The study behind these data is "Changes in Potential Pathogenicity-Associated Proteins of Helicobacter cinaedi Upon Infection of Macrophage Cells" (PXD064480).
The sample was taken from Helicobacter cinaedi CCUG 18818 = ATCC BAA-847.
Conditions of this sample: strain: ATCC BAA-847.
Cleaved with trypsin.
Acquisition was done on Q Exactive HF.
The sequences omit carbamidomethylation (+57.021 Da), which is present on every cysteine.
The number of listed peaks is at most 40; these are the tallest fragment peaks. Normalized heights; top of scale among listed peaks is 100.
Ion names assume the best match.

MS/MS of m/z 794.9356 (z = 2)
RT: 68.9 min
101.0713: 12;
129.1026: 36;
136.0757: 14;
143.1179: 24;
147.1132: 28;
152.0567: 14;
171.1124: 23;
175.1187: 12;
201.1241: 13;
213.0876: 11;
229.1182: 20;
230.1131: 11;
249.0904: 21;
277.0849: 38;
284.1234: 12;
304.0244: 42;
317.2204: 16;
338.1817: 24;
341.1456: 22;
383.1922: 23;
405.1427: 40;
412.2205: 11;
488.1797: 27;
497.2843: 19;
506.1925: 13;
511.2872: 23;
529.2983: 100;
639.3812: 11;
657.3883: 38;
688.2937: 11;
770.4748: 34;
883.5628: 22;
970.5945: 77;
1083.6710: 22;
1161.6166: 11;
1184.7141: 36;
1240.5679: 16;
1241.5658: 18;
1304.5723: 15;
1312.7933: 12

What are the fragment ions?
147.11 y1 +K | 317.22 y3 +AV | 529.30 y5 +PD | 657.39 y6 +K | 770.47 y7 +I | 883.56 y8 +I | 970.59 y9 +S | 1083.67 y10 +L | 1184.71 y11 +T | 1312.79 y12 +Q | 277.08 b2 +M[Oxidation]E | 405.14 b3 +Q | 506.19 b4 +T | 129.10 y1-H2O | 511.29 y5-H2O | 639.38 y6-H2O | 213.09 b2-CH4SO | 341.15 b3-CH4SO | 488.18 b4-H2O | 688.29 b6-H2O | 249.09 a2 | 143.12 internal-AV-CO | 171.11 internal-AV | 201.12 internal-LS | 230.11 internal-QT | 284.12 internal-PDA | 383.19 internal-PDAV | 412.22 internal-KPDA | 101.07 imm. Q

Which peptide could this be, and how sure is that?
M[Oxidation]EQTLSIIKPDAVK (99%)